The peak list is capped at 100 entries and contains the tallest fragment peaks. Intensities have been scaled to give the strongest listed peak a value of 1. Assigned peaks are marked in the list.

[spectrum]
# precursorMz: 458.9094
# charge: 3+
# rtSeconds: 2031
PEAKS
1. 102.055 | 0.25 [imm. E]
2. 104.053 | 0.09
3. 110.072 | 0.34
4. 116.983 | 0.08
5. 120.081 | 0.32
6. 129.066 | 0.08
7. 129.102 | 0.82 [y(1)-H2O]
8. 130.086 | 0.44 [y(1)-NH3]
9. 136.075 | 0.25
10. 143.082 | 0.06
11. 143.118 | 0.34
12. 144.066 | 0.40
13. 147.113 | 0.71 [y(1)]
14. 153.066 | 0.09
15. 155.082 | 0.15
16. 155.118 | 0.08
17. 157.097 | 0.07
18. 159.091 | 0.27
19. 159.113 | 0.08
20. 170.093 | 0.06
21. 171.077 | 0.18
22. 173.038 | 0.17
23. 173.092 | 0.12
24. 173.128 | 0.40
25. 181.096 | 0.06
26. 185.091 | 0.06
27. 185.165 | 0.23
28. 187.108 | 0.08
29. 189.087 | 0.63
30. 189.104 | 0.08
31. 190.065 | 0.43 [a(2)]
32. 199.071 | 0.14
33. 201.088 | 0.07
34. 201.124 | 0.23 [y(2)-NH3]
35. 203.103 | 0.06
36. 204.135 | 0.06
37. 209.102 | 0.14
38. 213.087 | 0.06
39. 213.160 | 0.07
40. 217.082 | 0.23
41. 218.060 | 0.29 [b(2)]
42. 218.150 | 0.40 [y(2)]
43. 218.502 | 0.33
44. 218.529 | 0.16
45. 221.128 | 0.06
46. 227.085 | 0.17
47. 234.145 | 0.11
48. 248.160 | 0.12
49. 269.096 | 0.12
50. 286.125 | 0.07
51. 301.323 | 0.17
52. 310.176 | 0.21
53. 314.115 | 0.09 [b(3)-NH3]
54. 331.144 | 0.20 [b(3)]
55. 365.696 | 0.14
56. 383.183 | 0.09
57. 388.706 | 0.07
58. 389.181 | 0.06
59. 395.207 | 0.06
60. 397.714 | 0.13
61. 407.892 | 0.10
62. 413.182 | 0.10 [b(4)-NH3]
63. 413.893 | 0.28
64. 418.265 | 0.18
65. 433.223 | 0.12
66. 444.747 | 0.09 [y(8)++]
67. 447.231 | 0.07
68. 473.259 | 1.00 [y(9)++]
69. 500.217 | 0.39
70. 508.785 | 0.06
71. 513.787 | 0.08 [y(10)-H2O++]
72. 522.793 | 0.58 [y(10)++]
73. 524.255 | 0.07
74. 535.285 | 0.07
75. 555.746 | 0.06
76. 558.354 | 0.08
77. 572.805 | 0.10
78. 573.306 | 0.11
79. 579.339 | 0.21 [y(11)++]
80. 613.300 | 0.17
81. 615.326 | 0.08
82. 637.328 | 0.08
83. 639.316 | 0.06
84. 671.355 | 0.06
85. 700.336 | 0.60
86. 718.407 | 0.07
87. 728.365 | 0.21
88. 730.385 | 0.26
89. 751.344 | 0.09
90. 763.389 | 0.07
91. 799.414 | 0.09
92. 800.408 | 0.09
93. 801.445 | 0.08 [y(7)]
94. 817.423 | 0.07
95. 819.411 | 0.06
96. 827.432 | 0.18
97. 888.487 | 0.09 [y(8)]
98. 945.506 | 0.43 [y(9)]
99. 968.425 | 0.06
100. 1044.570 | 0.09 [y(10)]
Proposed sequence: NCLVGSGQRIEAK (almost certain)
Modified residues: none
Monoisotopic mass: 1373.7085 Da
Protein: Translation initiation factor eIF2B subunit gamma (Eif2b3, B1AUN2)
Location: 423-435
Precursor neutral mass: 1373.706 Da
Order taken from the database: N1-C2, G7-E11

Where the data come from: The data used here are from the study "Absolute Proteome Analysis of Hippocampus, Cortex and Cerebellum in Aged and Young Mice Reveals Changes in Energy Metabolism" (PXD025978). The sample comes from Mus musculus. Brain regions lysed in SDS; MED FASP digestion with LysC then trypsin without cysteine alkylation; LC-MS/MS on Q Exactive HF; MaxQuant analysis with total protein approach quantification. Experimental condition: strain: C57BL/10J; extract: SDS lysate, MED FASP LysC and trypsin digest. Protease for the digest: trypsin. Which instrument and fragmentation? Q Exactive HF and HCD.